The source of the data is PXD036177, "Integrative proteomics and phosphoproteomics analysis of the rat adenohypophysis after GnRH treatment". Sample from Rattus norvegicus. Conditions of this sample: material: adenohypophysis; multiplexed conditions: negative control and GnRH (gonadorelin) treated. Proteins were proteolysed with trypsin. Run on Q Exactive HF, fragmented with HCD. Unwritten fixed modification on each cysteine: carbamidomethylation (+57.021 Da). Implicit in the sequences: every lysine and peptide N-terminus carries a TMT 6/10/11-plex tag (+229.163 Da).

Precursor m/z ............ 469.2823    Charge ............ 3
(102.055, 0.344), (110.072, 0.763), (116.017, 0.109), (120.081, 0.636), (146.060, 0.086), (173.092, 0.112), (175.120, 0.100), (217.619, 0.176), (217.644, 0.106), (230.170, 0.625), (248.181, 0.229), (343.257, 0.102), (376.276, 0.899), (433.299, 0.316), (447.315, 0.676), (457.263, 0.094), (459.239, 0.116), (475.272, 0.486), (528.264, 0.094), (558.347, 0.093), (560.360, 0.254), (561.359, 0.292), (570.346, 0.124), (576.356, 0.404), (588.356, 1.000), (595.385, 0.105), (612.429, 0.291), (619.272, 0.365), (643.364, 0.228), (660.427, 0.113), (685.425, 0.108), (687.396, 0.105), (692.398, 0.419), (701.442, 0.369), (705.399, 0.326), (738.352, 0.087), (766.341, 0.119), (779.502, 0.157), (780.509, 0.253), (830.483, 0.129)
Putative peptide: ASSLIEEAK
Confidence: 99%
Other possibilities: none found
Elemental formula: C56[13C]8H110N12[15N]2O20 | Theoretical neutral mass: 1404.8230 Da | Precursor error: +1.5 ppm | Share of listed intensity explained: 51% | Bond coverage: 6 of 8 | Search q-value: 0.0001 | Observed mass: 1404.825 Da | Residues whose order the peaks leave open: A1-S3
Annotation: 102.055 -> E immonium, 230.170 -> intact tag, 376.276 -> y1, 447.315 -> y2, 457.263 -> b3-H2O, 475.272 -> b3, 558.347 -> y3-H2O, 560.360 -> a4, 570.346 -> b4-H2O, 576.356 -> y3, 588.356 -> b4, 701.442 -> b5, 705.399 -> y4, 830.483 -> b6